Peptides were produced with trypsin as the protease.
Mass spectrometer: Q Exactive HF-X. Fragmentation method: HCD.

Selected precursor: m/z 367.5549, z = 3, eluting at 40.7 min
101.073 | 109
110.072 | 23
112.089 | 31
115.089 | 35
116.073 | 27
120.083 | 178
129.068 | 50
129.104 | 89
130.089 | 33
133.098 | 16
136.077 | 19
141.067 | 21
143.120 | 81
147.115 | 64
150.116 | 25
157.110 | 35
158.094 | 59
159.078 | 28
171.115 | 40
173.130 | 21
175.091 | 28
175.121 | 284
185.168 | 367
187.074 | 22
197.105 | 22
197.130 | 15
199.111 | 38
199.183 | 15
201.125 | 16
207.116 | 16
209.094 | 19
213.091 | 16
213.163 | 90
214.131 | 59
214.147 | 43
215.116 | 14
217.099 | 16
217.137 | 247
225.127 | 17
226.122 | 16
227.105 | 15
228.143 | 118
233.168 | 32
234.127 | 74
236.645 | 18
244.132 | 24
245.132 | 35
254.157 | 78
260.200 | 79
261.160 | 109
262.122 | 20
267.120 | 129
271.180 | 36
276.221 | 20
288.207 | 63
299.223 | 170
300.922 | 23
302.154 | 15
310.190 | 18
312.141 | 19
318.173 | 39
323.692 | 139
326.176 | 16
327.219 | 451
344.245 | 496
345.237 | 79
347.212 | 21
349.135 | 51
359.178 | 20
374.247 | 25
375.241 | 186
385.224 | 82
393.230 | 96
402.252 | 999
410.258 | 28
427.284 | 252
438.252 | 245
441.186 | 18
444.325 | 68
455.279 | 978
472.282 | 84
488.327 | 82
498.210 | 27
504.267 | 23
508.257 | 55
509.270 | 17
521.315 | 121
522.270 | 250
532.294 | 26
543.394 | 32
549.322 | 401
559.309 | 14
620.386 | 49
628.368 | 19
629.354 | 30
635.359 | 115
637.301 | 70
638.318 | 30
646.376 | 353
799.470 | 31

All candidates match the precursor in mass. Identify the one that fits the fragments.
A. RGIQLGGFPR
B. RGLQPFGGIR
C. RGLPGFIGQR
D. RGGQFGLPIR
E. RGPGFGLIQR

Select B (RGLQPFGGIR).

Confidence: 99%
Fragment matches: 101.07 [immonium Q], 112.09 [immonium R-NH3], 120.08 [immonium F], 143.12 [int(GL-CO)], 157.11 [y1-H2O], 158.09 [y1-NH3], 171.12 [int(GL)], 175.12 [y1], 197.11 [b2-NH3], 214.13 [b2], 217.14 [int(PF-CO)], 226.12 [int(QP)], 228.14 [b4++], 245.13 [int(PF)], 262.12 [int(FGG)], 271.18 [y2-NH3], 288.21 [y2], 299.22 [a3], 302.15 [int(PFG)], 310.19 [b3-NH3], 323.69 [y6++], 327.22 [b3], 359.18 [int(PFGG)], 385.22 [y4-NH3], 402.25 [y4], 427.28 [a4], 438.25 [b4-NH3], 455.28 [b4], 532.29 [y5-NH3], 549.32 [y5], 629.35 [y6-NH3], 646.38 [y6]